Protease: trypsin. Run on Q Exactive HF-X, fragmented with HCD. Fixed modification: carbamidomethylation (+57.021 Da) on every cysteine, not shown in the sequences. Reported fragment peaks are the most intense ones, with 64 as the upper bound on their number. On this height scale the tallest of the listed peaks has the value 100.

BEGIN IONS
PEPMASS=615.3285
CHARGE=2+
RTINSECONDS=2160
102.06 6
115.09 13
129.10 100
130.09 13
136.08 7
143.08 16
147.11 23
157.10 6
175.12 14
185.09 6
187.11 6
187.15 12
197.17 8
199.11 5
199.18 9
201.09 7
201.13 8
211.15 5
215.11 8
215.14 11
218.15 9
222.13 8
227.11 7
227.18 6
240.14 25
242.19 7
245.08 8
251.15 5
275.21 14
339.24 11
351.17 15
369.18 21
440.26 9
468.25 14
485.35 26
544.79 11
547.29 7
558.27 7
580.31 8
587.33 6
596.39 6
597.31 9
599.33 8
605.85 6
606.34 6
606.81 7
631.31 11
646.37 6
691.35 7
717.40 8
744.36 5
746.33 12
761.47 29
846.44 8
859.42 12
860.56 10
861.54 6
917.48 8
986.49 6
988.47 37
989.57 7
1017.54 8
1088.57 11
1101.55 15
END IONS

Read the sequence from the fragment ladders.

The precursor ion (m/z 615.3285, charge 2+) has a neutral mass of 1228.642 Da.

The y ladder begins at 19.018 (water plus a proton) and is read from the C-terminus:
y1 175.12: +156.10 = R
y? 631.31: +456.19 = a gap, not read here
y? 746.33: +115.02 = D
y? 859.42: +113.09 = L/I
y? 988.47: +129.05 = E
y? 1101.55: +113.08 = L/I
From the last y ion to the intact peptide (MH+): 128.10 = K

That gives KLELD[456.19 Da]R; these steps do not settle the rest. Any L could be I.

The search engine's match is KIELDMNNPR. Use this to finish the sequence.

456.19 = MNNP (calculated 456.179)
Peptide mass: 1228.623 Da (calculated).

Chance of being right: 99%
Peak assignments: 988.47 y8; 1101.55 y9; 175.12 y1; 859.42 y7; 746.33 y6; 631.31 y5; 606.81 prec-NH3^2; 242.19 b2; 102.06 imm(E)
Looks chimeric with: SPEAEAVAEATR, 2+, precursor 615.81. Ions: 185.09 b2; 547.29 y5; 717.40 y7; 846.44 y8; 917.48 y9